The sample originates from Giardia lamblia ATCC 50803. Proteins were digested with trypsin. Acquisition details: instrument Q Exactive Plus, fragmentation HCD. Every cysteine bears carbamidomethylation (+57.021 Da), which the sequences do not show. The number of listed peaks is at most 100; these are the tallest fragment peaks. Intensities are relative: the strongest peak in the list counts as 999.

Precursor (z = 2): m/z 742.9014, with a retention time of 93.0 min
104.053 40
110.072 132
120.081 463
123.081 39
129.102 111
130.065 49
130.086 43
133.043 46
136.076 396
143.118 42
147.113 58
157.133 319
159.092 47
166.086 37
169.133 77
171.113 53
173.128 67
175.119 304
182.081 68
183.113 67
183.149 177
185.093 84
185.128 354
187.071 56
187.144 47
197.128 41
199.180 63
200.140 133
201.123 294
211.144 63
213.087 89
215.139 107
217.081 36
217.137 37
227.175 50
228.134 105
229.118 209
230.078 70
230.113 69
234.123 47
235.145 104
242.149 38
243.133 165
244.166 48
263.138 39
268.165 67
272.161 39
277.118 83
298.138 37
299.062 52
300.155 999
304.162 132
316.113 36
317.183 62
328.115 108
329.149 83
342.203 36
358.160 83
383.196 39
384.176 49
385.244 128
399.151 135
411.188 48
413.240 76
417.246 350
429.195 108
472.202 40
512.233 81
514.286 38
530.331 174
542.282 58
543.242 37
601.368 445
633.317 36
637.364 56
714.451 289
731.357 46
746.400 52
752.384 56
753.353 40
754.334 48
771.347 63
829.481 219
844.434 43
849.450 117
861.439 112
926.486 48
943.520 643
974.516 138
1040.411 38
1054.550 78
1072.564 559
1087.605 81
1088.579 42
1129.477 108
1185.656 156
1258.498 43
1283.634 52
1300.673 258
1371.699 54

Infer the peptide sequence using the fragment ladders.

Neutral mass 1483.788 Da (precursor m/z 742.9014, 2+).

Take water plus a proton (19.018) as the start and read the y series from the C-terminus:
y1 175.119: +156.101 = R
y2 304.162: +129.043 = E
y3 417.246: +113.084 = L/I
y4 530.331: +113.085 = L/I
y5 601.368: +71.037 = A
y6 714.451: +113.083 = L/I
y7 829.481: +115.030 = D
y8 943.520: +114.039 = N
y9 1072.564: +129.044 = E
y10 1185.656: +113.092 = L/I
y11 1300.673: +115.017 = D
Spacing between the final y ion and MH+: 184.12 = tentatively A + L/I, order unknown

Here is the b series, read from the N-terminus and starting from a proton (1.007):
b2 185.128: +184.121 = tentatively A + L/I, order unknown
b3 300.155: +115.027 = D
b4 413.240: +113.085 = L/I
b5 542.282: +129.042 = E
b7 771.347: +229.065 = tentatively D + N, order unknown

Reading, N- to C-terminus: {184.121}DLENDLALLER (unresolved stretches are given as masses). I and L are not distinguished.

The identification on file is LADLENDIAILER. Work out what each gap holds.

Gap 184.121 -> LA (184.121)
Its calculated mass is 1483.788 Da, and the precursor gives 1483.788.

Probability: 99%
Annotation: 300.155 [b3], 943.520 [y8], 1072.564 [y9], 601.368 [y5], 185.128 [b2], 417.246 [y3], 157.133 [a2], 175.119 [y1], 201.123 [int DL-CO], 714.451 [y6], 1300.673 [y11], 829.481 [y7], 229.118 [int DL], 530.331 [y4], 243.133 [int LE], 1185.656 [y10], 304.162 [y2], 385.244 [a4], 429.195 [int ADLE], 215.139 [int LE-CO], 358.160 [int DLE], 1054.550 [y9-H2O], 413.240 [b4], 230.078 [int ND], 199.180 [int IL-CO], 771.347 [b7], 542.282 [b5], 187.071 [int AD], 227.175 [int IL], 926.486 [y8-NH3], 472.202 [int DLEN], 272.161 [a3], 514.286 [a5]